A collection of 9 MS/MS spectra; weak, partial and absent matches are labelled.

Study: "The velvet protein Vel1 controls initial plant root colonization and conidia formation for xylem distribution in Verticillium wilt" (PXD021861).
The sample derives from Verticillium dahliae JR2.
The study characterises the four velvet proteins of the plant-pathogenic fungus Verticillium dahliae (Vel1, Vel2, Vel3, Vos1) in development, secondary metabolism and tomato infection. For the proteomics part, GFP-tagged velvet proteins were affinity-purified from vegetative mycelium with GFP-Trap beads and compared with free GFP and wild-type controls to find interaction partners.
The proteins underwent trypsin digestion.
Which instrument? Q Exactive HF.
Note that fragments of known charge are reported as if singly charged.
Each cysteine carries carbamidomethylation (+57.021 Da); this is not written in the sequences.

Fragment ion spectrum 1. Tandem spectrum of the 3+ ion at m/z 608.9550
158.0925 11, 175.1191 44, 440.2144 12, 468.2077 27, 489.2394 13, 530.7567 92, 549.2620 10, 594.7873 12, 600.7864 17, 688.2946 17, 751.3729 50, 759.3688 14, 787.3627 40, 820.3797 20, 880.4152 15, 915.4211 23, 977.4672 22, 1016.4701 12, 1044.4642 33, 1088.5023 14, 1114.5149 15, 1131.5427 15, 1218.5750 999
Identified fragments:
- 158.09: y1-NH3
- 175.12: y1
- 549.26: y5
- 820.38: y8
Candidate sequences:
1. ASVTHVDGTHGVDGESTR (60%)

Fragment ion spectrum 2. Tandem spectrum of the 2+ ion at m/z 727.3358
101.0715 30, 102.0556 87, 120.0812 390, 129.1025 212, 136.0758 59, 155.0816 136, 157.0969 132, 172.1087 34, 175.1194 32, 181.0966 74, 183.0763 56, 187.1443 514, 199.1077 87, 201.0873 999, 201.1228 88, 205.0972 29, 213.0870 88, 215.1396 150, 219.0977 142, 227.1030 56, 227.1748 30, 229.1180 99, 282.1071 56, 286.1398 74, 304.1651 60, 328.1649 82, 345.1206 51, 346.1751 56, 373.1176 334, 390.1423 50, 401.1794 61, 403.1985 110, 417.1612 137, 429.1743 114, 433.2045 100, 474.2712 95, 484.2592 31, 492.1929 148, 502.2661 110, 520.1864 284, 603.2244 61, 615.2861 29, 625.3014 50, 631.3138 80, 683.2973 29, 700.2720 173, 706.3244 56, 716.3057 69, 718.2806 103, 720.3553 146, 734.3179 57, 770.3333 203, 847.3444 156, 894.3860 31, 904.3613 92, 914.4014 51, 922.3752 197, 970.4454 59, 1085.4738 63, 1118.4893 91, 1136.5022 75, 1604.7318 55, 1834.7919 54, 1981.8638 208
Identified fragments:
- 102.06: immonium E
- 120.08: immonium F
- 187.14: a2
- 201.09: y2-H2O
- 215.14: b2
- 219.10: y2
- 286.14: internal GVE
- 304.17: internal FGV
- 328.16: internal FPT-H2O
- 346.18: internal FPT
- 373.12: internal PDC
- 403.20: internal PTFG
- 502.27: internal PTFGV
- 520.19: internal PDCF
- 706.32: a6
- 716.31: b6-H2O
- 720.36: y7
- 734.32: b6
- 914.40: b8-H2O
- 1118.49: b10-H2O
- 1136.50: b10
Candidate sequences:
1. TLPDCFPTFGVEA (90%)

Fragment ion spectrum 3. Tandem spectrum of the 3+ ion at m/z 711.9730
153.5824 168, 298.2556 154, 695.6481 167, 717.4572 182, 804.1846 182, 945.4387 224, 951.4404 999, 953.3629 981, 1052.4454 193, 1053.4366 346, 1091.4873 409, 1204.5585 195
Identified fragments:
- 951.44: y8
- 953.36: b9
- 1052.45: b10
Candidate sequences:
1. [+42.0106]-ASQAAHDDDVMPEETQGYK (60%)

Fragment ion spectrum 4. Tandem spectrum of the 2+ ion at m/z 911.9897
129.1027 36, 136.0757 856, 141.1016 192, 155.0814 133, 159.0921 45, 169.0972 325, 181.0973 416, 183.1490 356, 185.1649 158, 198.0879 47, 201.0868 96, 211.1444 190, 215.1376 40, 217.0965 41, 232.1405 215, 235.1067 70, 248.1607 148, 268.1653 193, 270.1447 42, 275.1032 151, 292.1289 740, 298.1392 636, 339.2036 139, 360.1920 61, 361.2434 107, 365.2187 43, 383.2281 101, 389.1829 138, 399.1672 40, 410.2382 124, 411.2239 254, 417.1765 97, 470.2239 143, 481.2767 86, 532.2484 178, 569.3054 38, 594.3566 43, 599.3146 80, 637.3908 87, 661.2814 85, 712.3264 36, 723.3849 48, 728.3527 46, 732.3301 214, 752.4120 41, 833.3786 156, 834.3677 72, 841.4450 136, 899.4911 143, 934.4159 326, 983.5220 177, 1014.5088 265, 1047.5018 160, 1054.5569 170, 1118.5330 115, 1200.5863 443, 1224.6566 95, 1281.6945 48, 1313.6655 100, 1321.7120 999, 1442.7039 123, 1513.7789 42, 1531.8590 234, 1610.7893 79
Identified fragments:
- 129.10: y1-H2O
- 136.08: immonium Y
- 268.17: internal LPG
- 275.10: b2-NH3
- 292.13: b2
- 339.20: internal QPL
- 365.22: y3
- 389.18: b3
- 410.24: internal PGLAA
- 481.28: internal PGLAAA
- 599.31: b5
- 728.35: y6
- 841.45: y7
- 983.52: y9
- 1054.56: y10
- 1224.66: b12
- 1321.71: y13
- 1531.86: y15
Candidate sequences:
1. YQPLPGLAAALESFAFK (99%)

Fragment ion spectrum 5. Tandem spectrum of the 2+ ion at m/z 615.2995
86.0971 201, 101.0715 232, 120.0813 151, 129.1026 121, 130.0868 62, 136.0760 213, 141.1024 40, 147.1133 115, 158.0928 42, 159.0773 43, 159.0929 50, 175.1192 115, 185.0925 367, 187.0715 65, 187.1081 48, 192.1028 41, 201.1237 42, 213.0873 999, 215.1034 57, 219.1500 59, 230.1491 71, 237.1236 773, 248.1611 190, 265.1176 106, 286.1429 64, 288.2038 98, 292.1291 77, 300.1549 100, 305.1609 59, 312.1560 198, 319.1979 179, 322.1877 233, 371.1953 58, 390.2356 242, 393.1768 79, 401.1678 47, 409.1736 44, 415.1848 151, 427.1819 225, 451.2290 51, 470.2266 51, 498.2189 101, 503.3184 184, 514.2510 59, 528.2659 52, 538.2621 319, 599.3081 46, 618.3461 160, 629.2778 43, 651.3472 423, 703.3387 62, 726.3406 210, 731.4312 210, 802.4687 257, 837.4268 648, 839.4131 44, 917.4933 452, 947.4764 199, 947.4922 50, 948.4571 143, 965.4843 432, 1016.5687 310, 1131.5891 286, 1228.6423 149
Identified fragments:
- 86.10: immonium L/I
- 101.07: immonium Q
- 120.08: immonium F
- 136.08: immonium Y
- 158.09: y1-NH3
- 159.09: immonium W
- 175.12: y1
- 237.12: a2
- 265.12: b2
- 305.16: y2-NH3
- 322.19: y2
- 393.18: b3
- 451.23: y3
- 538.26: y4
- 651.35: y5
- 837.43: y6
- 947.48: y7-H2O
- 948.46: y7-NH3
- 965.48: y7
Candidate sequences:
1. TYQWLSEFR (99%)

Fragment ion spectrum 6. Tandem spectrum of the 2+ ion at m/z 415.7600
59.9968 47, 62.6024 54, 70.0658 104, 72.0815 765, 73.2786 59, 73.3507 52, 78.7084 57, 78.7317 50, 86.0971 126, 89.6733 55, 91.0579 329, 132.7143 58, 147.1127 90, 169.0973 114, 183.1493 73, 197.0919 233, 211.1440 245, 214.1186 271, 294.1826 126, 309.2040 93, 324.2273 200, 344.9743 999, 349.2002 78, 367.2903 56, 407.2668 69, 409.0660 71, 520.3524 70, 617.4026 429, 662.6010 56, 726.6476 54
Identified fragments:
- 70.07: immonium P
- 72.08: immonium V
- 86.10: immonium L/I
- 147.11: y1
- 183.15: internal PL-CO
- 197.09: b2-NH3
- 211.14: internal PL
- 214.12: b2
- 294.18: y2
- 309.20: y5 2+
- 324.23: internal PLL
- 407.27: y3
- 520.35: y4
- 617.40: y5
Candidate sequences:
1. VNPLLFK (99%)

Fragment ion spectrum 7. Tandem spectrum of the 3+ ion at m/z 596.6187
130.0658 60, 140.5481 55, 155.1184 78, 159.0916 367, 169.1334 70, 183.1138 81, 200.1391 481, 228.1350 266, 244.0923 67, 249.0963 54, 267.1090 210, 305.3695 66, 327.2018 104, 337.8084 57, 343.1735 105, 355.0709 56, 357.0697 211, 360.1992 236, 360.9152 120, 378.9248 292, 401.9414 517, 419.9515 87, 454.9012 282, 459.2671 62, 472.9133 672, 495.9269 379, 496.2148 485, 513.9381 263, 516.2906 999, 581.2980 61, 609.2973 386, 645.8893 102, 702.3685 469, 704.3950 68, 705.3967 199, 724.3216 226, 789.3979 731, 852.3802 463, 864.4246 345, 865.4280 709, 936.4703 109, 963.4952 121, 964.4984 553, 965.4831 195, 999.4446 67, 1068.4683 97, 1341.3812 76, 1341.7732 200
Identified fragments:
- 159.09: immonium W
- 228.14: internal GVA
- 244.09: internal DQ
- 249.10: b2-H2O
- 267.11: b2
- 343.17: y3-NH3
- 360.20: y3
- 459.27: y4
- 496.21: b5
- 516.29: y5
- 609.30: b6
- 702.37: y6
- 724.32: b7
- 789.40: y7
- 852.38: b8
- 936.47: y8
- 999.44: b9
- 1068.47: b10-H2O
Candidate sequences:
1. HETGAIDQFSWGVANR (99%)

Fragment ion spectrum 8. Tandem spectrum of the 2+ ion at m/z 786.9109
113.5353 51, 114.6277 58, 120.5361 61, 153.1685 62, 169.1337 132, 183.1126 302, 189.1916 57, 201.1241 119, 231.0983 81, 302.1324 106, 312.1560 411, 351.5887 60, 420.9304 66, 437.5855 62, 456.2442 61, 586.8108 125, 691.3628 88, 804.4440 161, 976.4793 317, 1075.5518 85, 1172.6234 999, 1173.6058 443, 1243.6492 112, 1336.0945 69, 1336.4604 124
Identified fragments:
- 183.11: b2-H2O
- 201.12: b2
- 231.10: internal TE
- 302.13: internal TEA
- 312.16: b3-H2O
- 586.81: y11 2+
- 691.36: y6
- 804.44: y7
- 976.48: y9
- 1075.55: y10
- 1172.62: y11
- 1243.65: y12
Candidate sequences:
1. VTEAPVGDLSSQLEK (99%)

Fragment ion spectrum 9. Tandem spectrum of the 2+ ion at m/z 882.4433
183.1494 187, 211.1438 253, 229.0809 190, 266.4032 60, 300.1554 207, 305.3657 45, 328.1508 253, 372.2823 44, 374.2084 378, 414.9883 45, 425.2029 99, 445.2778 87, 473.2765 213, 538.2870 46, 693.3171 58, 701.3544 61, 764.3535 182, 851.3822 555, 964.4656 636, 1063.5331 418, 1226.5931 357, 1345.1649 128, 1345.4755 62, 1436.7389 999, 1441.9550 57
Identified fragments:
- 183.15: internal PL-CO
- 211.14: internal PL
- 229.08: b2
- 300.16: a3
- 328.15: b3
- 374.21: internal PLY
- 425.20: b4
- 473.28: internal VPLY
- 538.29: b5
- 693.32: y6
- 701.35: b6
- 764.35: y7
- 851.38: y8
- 964.47: y9
- 1063.53: y10
- 1226.59: y11
- 1436.74: y13
Candidate sequences:
1. [+42.0106]-ADVPLYVISANTSSER (99%)